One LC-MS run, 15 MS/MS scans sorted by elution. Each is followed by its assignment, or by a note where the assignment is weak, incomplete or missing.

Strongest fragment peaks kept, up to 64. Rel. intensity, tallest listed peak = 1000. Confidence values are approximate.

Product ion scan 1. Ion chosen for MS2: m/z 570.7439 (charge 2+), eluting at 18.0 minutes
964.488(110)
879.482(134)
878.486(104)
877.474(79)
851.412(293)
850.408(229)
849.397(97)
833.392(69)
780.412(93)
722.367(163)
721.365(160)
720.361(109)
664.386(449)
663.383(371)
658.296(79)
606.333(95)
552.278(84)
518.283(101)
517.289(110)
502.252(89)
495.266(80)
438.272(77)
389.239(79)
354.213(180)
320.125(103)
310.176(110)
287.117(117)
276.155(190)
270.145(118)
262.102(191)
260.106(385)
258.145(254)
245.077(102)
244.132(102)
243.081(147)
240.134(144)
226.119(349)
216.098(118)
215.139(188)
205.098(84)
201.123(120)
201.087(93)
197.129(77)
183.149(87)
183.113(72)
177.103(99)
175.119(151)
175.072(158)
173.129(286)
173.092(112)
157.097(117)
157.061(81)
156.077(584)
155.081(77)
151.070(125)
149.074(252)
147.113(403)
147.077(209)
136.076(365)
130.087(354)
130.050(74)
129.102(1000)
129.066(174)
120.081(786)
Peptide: FGDYNKEMH (55%)
What each peak is:
y1: 156.077
y2: 287.117
y5: 658.296
b2: 205.098
b3: 320.125
a2: 177.103
imm. F: 120.081
imm. Y: 136.076

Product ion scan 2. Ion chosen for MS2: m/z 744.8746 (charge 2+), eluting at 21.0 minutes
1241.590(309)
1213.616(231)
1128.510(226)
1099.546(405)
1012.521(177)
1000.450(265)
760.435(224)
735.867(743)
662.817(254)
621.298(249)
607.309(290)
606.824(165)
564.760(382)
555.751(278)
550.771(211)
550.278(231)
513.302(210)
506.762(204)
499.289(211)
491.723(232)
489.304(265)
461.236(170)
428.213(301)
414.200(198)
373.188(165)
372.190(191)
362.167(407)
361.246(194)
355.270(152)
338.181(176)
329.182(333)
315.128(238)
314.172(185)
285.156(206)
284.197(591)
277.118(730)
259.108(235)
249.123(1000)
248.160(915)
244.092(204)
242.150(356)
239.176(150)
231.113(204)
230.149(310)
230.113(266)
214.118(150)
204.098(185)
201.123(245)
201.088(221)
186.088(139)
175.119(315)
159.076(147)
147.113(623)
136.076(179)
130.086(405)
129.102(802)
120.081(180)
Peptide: EFLSHDRDQLTK (99%)
Theoretical neutral mass: 1487.7369 Da; Precursor mass error: -1.5 ppm; Protein: Acyl-coenzyme A synthetase ACSM2, mitochondrial (Acsm2, Q8K0L3)
What each peak is:
y1: 147.113
y2: 248.160
y3: 361.246
y4: 489.304
y6: 760.435
y8: 1012.521
y8^2+: 506.762
y9: 1099.546
y9^2+: 550.278
y10^2+: 606.824
b2: 277.118
b8: 1000.450
b9: 1128.510
b9^2+: 564.760
b10: 1241.590
b10^2+: 621.298
y1-H2O: 129.102
y1-NH3: 130.086
y2-H2O: 230.149
b2-H2O: 259.108
b3-H2O: 372.190
b8-H2O^2+: 491.723
b9-H2O^2+: 555.751
b11-H2O^2+: 662.817
a2: 249.123
prec-H2O^2+: 735.867
LS internal: 201.123
QL internal: 242.150
DQ internal: 244.092
LSH internal: 338.181
imm. F: 120.081

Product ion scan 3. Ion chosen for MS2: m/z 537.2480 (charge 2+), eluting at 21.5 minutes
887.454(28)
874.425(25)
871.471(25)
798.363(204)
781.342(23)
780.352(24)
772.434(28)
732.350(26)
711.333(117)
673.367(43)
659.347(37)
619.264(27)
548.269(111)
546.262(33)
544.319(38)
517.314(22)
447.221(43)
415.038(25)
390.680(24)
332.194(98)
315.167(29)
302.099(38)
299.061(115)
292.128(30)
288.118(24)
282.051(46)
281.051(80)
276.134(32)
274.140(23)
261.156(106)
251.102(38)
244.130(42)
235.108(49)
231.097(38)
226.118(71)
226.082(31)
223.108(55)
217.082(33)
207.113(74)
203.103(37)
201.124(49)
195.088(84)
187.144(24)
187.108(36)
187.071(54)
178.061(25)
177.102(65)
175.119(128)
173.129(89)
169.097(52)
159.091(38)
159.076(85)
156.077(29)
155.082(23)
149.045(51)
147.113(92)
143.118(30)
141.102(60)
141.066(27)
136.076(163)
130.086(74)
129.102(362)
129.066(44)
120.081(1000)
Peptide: AGFSYTDANK (99%)
Theoretical neutral mass: 1072.4825 Da; Precursor mass error: -1.0 ppm; Protein: Cytochrome c, somatic (Cycs, P62897)
What each peak is:
y1: 147.113
y2: 261.156
y3: 332.194
y4: 447.221
y5: 548.269
y6: 711.333
y7: 798.363
b2: 129.066
b3: 276.134
y1-H2O: 129.102
y1-NH3: 130.086
y2-NH3: 244.130
y3-NH3: 315.167
y7-H2O: 780.352
y7-NH3: 781.342
y7-H2O^2+: 390.680
DA-CO internal: 159.076
DA internal: 187.071
FS-CO internal: 207.113
TD internal: 217.082
SY-CO internal: 223.108
FS internal: 235.108
SY internal: 251.102
TDA internal: 288.118
GFS internal: 292.128
imm. F: 120.081
imm. Y: 136.076

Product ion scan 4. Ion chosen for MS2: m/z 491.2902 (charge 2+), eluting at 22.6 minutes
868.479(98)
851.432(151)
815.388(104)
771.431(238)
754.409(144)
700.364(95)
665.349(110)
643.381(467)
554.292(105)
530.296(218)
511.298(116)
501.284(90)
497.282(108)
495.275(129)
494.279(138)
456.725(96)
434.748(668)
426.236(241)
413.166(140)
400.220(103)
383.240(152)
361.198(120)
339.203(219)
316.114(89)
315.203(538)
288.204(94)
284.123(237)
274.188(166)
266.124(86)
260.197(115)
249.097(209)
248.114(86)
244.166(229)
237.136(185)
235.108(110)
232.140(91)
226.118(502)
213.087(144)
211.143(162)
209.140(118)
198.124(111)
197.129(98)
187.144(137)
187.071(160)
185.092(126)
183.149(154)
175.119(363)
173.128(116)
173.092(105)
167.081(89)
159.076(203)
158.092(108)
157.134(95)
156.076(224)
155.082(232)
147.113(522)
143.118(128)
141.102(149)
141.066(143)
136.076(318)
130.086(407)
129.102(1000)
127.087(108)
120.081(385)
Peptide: LPQISQPAK (99%)
Theoretical neutral mass: 980.5655 Da; Precursor mass error: +0.4 ppm; Protein: Protein NDRG1 (Ndrg1, Q62433)
What each peak is:
y1: 147.113
y3: 315.203
y5: 530.296
y6: 643.381
y7: 771.431
y8: 868.479
y8^2+: 434.748
b2: 211.143
b3: 339.203
y1-H2O: 129.102
y1-NH3: 130.086
y4-NH3: 426.236
y7-NH3: 754.409
a2: 183.149
PQISQ internal: 554.292

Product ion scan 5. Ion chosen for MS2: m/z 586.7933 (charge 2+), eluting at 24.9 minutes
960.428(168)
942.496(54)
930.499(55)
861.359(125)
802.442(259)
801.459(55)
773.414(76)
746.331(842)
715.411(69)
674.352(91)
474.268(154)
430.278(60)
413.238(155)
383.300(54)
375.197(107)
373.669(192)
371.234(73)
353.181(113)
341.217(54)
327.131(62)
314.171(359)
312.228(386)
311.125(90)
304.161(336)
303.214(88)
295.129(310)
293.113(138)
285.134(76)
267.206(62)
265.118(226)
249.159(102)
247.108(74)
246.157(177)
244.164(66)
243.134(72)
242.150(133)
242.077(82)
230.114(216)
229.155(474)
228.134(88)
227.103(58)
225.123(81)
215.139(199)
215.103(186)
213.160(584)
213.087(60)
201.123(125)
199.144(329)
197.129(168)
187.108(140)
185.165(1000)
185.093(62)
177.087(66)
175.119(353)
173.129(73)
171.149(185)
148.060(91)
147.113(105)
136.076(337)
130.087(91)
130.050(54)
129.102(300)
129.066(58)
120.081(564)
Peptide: LVVDPETDER (99%)
Theoretical neutral mass: 1171.5721 Da; Precursor mass error: -0.0 ppm
What each peak is:
y1: 175.119
y2: 304.161
y6: 746.331
y6^2+: 373.669
y7: 861.359
y8: 960.428
b2: 213.160
b3: 312.228
a2: 185.165
VVD internal: 314.171

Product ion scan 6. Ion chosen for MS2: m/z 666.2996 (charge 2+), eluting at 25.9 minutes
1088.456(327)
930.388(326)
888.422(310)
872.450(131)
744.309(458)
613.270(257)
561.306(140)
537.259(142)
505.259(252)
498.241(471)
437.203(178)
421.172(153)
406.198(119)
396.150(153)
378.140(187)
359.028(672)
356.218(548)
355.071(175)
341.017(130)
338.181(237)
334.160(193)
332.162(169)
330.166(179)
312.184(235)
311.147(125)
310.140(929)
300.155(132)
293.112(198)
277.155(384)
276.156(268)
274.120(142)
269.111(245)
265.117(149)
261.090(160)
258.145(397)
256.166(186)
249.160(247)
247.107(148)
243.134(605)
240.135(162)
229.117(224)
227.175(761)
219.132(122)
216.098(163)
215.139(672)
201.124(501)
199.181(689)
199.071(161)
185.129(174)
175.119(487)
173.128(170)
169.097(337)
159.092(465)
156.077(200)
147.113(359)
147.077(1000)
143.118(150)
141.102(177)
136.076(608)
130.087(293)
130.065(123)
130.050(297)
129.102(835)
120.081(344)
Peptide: EEHM[Oxidation]IDWVEK (85%)
Theoretical neutral mass: 1330.5864 Da; Precursor mass error: -1.3 ppm; Protein: ATP synthase peripheral stalk subunit b, mitochondrial (Atp5pb, Q9CQQ7)
What each peak is:
y1: 147.113
y2: 276.156
y4: 561.306
y8^2+: 537.259
b3: 396.150
y1-H2O: 129.102
y1-NH3: 130.087
y2-H2O: 258.145
y7-CH4SO: 872.450
y8-CH4SO^2+: 505.259
b3-H2O: 378.140
imm. W: 159.092

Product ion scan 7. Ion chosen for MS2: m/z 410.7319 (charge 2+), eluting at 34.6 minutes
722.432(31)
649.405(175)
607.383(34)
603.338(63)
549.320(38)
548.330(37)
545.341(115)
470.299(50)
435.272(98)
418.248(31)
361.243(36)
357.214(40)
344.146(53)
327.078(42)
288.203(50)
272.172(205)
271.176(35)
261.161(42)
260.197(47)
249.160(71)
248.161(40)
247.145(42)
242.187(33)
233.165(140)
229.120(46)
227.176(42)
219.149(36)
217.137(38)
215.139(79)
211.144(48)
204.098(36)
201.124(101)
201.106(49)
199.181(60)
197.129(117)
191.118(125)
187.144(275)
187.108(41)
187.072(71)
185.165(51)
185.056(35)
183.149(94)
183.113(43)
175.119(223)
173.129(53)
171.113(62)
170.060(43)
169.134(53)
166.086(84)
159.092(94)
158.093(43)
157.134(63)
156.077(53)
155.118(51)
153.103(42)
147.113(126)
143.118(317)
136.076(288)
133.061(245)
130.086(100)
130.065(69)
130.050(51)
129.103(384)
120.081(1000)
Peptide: KLDLFAN (45%)
What each peak is:
y1: 133.061
y2: 204.098
b2: 242.187
b3: 357.214
b4: 470.299
y2-NH3: 187.072
imm. F: 120.081

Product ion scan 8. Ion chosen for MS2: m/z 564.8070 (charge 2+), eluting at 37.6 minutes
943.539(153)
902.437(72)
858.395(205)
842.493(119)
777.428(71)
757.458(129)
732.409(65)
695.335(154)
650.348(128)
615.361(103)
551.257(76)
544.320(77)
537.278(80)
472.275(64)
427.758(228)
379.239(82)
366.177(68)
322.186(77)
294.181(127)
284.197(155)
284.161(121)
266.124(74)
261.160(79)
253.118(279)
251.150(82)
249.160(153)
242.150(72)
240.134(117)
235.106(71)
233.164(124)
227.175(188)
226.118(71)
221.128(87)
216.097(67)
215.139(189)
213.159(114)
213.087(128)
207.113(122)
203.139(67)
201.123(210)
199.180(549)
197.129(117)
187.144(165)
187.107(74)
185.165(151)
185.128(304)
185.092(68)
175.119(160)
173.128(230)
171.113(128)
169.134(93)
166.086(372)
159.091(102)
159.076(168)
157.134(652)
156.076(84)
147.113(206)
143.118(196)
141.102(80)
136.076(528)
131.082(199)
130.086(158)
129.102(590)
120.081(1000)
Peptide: LLVEHQGVSF (55%)
What each peak is:
y1: 166.086
y2: 253.118
y8: 902.437
b2: 227.175
b7: 777.428
y2-H2O: 235.106
a2: 199.180
VEH internal: 366.177
imm. F: 120.081

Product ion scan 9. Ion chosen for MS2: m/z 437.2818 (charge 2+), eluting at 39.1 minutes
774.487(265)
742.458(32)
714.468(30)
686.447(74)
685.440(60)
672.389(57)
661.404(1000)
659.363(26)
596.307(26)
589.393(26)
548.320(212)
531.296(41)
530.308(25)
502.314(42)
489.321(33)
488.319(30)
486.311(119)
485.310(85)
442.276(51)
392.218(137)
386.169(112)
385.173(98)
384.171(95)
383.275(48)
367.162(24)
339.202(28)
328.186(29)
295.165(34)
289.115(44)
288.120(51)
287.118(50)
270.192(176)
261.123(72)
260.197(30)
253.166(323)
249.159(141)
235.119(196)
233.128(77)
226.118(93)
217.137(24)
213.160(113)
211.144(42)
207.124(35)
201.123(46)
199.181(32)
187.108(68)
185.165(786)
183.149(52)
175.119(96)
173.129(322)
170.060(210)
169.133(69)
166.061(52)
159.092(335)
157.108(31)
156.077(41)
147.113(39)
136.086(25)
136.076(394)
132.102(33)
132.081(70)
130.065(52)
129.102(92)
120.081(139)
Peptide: VILRPYL (99%)
Theoretical neutral mass: 872.5484 Da; Precursor mass error: +0.8 ppm; Protein: Aminopeptidase N (Anpep, P97449)
What each peak is:
y1: 132.102
y2: 295.165
y3: 392.218
y4: 548.320
y5: 661.404
y6: 774.487
b2: 213.160
b6: 742.458
y4-H2O: 530.308
y4-NH3: 531.296
a2: 185.165
a6: 714.468
PY-CO internal: 233.128
PY internal: 261.123
LR internal: 270.192
ILR internal: 383.275
imm. Y: 136.076

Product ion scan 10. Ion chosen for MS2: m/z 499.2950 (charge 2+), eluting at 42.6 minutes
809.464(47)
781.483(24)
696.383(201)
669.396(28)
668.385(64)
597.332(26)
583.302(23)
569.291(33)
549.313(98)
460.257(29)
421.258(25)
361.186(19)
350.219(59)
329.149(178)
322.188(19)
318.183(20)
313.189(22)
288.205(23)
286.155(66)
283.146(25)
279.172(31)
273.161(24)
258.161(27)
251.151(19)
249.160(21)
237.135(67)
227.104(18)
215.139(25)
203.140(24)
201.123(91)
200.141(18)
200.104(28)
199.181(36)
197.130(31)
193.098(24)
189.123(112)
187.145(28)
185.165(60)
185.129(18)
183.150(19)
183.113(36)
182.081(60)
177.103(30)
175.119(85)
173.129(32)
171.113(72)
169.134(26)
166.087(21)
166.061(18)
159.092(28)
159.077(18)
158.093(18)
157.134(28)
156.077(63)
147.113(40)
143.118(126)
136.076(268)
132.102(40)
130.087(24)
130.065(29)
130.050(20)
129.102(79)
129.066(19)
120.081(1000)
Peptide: VHIAGAFIVA (99%)
Theoretical neutral mass: 996.5757 Da; Precursor mass error: -0.2 ppm; Protein: Cytochrome c oxidase subunit 6C (Cox6c, Q9CPQ1)
What each peak is:
y2: 189.123
b2: 237.135
b3: 350.219
b4: 421.258
b6: 549.313
b7: 696.383
b8: 809.464
y2-H2O: 171.113
a7: 668.385
AG internal: 129.066
IA-CO internal: 157.134
IA internal: 185.129
AGA internal: 200.104
HI internal: 251.151
IAGA internal: 313.189
HIA internal: 322.188
imm. F: 120.081

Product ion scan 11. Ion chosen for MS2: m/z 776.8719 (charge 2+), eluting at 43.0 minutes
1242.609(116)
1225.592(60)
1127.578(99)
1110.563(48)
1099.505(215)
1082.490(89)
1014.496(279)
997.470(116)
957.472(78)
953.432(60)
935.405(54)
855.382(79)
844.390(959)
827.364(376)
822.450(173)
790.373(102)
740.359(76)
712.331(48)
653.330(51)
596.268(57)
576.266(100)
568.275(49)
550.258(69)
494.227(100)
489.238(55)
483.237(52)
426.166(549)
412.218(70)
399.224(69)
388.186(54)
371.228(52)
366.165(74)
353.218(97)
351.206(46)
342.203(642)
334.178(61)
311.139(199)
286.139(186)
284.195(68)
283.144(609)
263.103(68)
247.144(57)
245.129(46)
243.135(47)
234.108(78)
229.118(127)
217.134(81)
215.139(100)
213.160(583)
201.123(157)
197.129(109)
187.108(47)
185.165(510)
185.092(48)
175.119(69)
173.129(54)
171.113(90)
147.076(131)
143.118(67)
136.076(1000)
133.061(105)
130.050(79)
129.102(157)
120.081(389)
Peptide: YFDLGLPNRDQTN (99%)
Theoretical neutral mass: 1551.7318 Da; Precursor mass error: -1.6 ppm; Protein: Isocitrate dehydrogenase [NADP], mitochondrial (Idh2, P54071)
What each peak is:
y1: 133.061
y2: 234.108
y7: 844.390
y8: 957.472
y9: 1014.496
y10: 1127.578
y11: 1242.609
b2: 311.139
b3: 426.166
b5: 596.268
y7-NH3: 827.364
y9-NH3: 997.470
a2: 283.144
a5: 568.275
LG-CO internal: 143.118
LG internal: 171.113
DL-CO internal: 201.123
DL internal: 229.118
FD internal: 263.103
LGL internal: 284.195
DLG internal: 286.139
DLGL internal: 399.224
imm. F: 120.081
imm. Y: 136.076

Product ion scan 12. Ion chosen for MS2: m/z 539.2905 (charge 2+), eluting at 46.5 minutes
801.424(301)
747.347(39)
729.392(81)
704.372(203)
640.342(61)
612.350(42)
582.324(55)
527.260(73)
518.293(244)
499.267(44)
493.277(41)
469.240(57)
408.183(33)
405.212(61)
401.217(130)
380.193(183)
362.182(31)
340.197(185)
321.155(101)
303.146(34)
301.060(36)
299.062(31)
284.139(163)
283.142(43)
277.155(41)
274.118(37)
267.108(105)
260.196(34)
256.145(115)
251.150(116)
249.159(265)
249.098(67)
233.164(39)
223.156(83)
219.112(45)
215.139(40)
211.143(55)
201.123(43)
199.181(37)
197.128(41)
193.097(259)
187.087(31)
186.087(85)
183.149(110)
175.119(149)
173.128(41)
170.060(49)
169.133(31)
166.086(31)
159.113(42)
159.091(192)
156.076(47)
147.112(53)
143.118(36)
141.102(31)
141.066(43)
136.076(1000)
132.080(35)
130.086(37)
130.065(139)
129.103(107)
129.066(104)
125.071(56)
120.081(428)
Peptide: YLPWLTER (98%)
Theoretical neutral mass: 1076.5655 Da; Precursor mass error: +0.9 ppm; Protein: D-amino-acid oxidase (Dao, P18894)
What each peak is:
y1: 175.119
y3: 405.212
y4: 518.293
y5: 704.372
y6: 801.424
y6^2+: 401.217
b2: 277.155
a2: 249.159
imm. Y: 136.076
imm. W: 159.091

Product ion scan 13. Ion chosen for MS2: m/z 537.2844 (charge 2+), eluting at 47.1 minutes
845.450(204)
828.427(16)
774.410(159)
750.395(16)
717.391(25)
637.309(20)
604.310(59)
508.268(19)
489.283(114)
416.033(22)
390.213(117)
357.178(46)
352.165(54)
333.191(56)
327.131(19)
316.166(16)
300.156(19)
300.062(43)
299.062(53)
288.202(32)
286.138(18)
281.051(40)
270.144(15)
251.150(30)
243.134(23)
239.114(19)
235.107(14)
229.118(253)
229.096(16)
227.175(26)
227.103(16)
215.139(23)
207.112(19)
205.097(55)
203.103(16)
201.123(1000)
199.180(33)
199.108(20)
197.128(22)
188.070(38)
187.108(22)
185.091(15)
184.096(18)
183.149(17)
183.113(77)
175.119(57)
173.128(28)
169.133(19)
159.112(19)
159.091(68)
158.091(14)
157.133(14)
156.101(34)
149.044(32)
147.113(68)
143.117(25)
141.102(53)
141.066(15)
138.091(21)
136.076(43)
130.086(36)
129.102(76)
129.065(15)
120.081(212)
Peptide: DLAGLDVGWK (99%)
Theoretical neutral mass: 1072.5553 Da; Precursor mass error: -1.0 ppm; Protein: Peroxisomal bifunctional enzyme (Ehhadh, Q9DBM2)
What each peak is:
y1: 147.113
y2: 333.191
y3: 390.213
y4: 489.283
y5: 604.310
y6: 717.391
y7: 774.410
y8: 845.450
b2: 229.118
b3: 300.156
b4: 357.178
y1-H2O: 129.102
y1-NH3: 130.086
y2-NH3: 316.166
y8-NH3: 828.427
a2: 201.123
AG internal: 129.065
GLD internal: 286.138
imm. W: 159.091

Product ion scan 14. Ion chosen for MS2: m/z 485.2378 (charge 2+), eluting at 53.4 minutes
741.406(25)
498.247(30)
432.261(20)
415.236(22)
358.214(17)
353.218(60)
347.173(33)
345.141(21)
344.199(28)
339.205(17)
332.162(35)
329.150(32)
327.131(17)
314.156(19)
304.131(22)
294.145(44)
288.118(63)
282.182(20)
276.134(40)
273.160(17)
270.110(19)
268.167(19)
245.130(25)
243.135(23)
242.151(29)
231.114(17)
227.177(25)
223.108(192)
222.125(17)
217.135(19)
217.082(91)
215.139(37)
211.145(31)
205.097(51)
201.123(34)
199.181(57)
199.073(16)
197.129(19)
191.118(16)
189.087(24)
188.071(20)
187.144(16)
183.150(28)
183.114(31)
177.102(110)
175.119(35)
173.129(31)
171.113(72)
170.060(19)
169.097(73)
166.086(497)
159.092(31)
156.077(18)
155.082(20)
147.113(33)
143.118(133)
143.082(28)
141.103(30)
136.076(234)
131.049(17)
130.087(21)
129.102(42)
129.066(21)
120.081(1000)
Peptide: AAFGLSEAGF (98%)
Theoretical neutral mass: 968.4603 Da; Precursor mass error: +0.7 ppm; Protein: Succinate dehydrogenase [ubiquinone] flavoprotein subunit, mitochondrial (Sdha, Q8K2B3)
What each peak is:
y1: 166.086
y2: 223.108
y3: 294.145
b2: 143.082
b4: 347.173
y2-H2O: 205.097
y3-H2O: 276.134
AG internal: 129.066
GL-CO internal: 143.118
GL internal: 171.113
LS-CO internal: 173.129
LS-H2O internal: 183.114
SE-CO internal: 189.087
SE-H2O internal: 199.073
LS internal: 201.123
SE internal: 217.082
SEA-H2O internal: 270.110
SEA internal: 288.118
SEAG internal: 345.141
imm. F: 120.081

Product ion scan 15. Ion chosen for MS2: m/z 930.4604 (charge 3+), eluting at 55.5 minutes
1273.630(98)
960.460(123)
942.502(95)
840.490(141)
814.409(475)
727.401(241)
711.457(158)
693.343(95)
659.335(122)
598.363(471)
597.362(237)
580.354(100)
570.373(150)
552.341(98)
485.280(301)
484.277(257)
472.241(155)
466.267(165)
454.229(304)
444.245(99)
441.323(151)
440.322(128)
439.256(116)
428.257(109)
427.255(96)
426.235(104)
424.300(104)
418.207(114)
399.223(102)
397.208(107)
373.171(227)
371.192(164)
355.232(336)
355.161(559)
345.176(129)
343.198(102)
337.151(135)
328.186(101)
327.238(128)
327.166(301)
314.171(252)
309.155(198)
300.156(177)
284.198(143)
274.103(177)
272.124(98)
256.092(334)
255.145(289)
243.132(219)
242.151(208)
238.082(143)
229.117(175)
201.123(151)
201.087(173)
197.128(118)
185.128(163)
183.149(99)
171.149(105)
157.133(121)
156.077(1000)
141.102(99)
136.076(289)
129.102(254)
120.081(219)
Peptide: EGSVVVDLAAEAGGNFETTKPGELYVH (90%)
Theoretical neutral mass: 2788.3556 Da; Precursor mass error: +1.4 ppm; Protein: NAD(P) transhydrogenase, mitochondrial (Nnt, Q61941)
What each peak is:
y1: 156.077
y2: 255.145
y3: 418.207
y7: 814.409
y8: 942.502
y11: 1273.630
y18^2+: 960.460
b3: 274.103
b4: 373.171
b5: 472.241
b3-H2O: 256.092
b4-H2O: 355.161
b5-H2O: 454.229
a4: 345.176
a5: 444.245
AAE internal: 272.124
DLA internal: 300.156
VVD internal: 314.171
VDL internal: 328.186
GSVV internal: 343.198
DLAA internal: 371.192
PGEL internal: 397.208
VDLA internal: 399.223
VVDL internal: 427.255
PGELYV internal: 659.335
imm. F: 120.081
imm. Y: 136.076

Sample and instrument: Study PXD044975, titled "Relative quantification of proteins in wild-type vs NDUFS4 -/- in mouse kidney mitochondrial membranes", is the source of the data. In terms of species, the sample is from Mus musculus. Experimental condition: material: kidney mitochondrial membranes; genotype: Ndufs4 knockout (-/-); health: Leigh syndrome model; time: age 4-5 weeks. Peptides were generated by digestion with trypsin. MS/MS on Q Exactive HF, fragmentation by HCD.